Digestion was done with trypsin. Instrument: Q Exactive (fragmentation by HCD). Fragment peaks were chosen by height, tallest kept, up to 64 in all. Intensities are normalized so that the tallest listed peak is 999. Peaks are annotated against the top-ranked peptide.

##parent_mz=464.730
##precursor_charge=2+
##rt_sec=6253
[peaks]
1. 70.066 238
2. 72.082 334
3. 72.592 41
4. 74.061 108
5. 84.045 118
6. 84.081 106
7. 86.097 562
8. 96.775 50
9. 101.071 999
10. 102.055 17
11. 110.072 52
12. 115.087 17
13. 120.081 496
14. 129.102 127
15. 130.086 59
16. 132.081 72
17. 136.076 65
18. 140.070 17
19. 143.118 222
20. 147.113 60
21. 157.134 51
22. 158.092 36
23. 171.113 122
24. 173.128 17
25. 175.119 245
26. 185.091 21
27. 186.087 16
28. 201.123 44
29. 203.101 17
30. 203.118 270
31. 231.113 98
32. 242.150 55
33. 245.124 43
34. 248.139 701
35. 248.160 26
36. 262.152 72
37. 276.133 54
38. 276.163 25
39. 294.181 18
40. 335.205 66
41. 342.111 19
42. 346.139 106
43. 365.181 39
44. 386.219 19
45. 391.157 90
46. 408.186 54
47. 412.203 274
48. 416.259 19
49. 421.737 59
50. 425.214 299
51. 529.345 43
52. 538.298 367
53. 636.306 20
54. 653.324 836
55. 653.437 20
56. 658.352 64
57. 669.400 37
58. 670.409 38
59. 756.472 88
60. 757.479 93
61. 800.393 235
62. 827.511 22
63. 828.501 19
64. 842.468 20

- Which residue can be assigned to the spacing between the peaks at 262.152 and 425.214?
  The residue matching the gap of 163.062 is tyrosine (Y), residue mass 163.063.

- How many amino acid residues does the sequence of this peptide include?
  The peptide has 7 residues.

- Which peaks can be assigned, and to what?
  86.097 L/I immonium; 101.071 a1; 120.081 F immonium; 136.076 Y immonium; 158.092 y1-NH3; 175.119 y1; 245.124 y2-NH3; 248.139 a2; 262.152 y2; 276.133 b2; 391.157 b3; 408.186 y3-NH3; 425.214 y3; 538.298 y4; 636.306 y5-NH3; 653.324 y5; 800.393 y6

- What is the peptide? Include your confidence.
  (cam)-AFDIYSR (confidence 85%); alternatively another sequence or form (confidence 15%)

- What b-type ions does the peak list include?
  b2 and b3.